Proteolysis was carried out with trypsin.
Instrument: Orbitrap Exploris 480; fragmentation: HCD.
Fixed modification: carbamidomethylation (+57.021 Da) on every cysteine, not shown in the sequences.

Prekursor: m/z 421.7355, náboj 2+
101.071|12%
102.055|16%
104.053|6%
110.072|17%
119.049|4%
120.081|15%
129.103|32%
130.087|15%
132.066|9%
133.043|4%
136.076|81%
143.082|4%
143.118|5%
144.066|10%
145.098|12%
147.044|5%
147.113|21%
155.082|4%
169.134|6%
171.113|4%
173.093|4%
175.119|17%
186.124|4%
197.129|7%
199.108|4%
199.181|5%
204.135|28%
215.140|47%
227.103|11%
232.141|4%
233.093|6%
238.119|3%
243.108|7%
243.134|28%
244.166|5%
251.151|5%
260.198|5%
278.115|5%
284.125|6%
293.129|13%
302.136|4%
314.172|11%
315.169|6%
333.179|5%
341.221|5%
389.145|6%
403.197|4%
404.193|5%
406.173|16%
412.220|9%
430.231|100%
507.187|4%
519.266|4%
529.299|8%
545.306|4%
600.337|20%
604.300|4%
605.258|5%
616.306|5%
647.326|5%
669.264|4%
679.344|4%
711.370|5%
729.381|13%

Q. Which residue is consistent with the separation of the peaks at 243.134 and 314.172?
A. It works out to 71.038, which fits alanine (A) (residue mass 71.037).

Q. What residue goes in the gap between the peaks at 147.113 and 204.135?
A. The spacing comes out at 57.022. That corresponds to glycine (G), residue mass 57.021.

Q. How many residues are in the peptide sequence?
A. 8 residues long.

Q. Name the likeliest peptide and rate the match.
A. LEAVPEGK [99%]

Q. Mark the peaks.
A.
- 430.231: y4
- 215.140: a2
- 129.103: y1-18
- 204.135: y2
- 243.134: b2
- 147.113: y1
- 600.337: y6
- 102.055: E immonium
- 130.087: y1-17
- 729.381: y7
- 227.103: int. PE
- 314.172: b3
- 412.220: y4-18
- 529.299: y5
- 197.129: int. VP
- 284.125: int. PEG
- 169.134: int. VP-28
- 315.169: y3-18
- 333.179: y3
- 143.118: int. AV-28
- 711.370: y7-18
- 199.108: int. PE-28
- 171.113: int. AV
- 186.124: y2-18

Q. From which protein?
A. Asparagine--tRNA ligase, cytoplasmic (A0A8R2AHG8), residues 191 to 198.